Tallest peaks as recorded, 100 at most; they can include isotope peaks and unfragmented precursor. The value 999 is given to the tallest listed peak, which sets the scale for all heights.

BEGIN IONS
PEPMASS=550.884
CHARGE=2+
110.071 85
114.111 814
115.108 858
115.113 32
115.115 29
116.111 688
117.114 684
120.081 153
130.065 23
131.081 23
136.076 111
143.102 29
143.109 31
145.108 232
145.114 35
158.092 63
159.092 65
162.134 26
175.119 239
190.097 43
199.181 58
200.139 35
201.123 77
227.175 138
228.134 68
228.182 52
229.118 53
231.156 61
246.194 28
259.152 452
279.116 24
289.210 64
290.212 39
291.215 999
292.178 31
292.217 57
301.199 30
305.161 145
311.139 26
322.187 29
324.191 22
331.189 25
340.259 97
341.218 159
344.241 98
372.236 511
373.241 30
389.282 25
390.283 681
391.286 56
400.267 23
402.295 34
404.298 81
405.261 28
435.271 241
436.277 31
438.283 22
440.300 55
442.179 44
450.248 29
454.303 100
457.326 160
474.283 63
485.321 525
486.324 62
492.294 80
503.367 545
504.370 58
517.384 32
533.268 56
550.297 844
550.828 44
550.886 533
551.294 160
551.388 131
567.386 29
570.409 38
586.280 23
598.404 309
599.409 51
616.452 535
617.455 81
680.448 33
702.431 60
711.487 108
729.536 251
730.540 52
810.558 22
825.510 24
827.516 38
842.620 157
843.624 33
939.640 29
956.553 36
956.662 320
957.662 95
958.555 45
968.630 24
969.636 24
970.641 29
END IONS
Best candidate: [iTRAQ4plex]-NLLLLVK[iTRAQ4plex]
Match confidence: 95%
Also possible: none found
Monoisotopic mass: 1099.7573 Da
Intensity explained: 69%
Bonds covered: 6 of 6
Peak annotations: 291.215 [y1], 115.108 [reporter], 114.111 [reporter], 116.111 [reporter], 117.114 [reporter], 390.283 [y2], 503.367 [y3], 616.452 [y4], 550.886 [prec^2], 485.321 [b3], 372.236 [b2], 259.152 [b1], 598.404 [b4], 729.536 [y5], 145.108 [whole tag], 457.326 [a3], 842.620 [y6], 227.175 [internal LL], 551.388 [prec^2+i], 711.487 [b5], 344.241 [a2], 340.259 [internal LLL], 617.455 [y4+i], 486.324 [b3+i], 231.156 [a1], 504.370 [y3+i], 199.181 [internal LL-28], 292.217 [y1+i], 391.286 [y2+i], 730.540 [y5+i], 599.409 [b4+i], 570.409 [a4], 843.624 [y6+i], 115.113 [reporter], 373.241 [b2+i], 115.115 [reporter], 810.558 [b6]

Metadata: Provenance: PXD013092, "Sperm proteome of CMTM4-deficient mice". Sample organism: Mus musculus. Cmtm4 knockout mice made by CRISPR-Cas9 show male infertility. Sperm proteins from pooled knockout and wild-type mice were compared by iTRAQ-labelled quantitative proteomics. Experimental condition: material: sperm; itraq mix: Cmtm4 knockout and wild type. Proteins were subjected to digestion with trypsin. Data acquired on Q Exactive.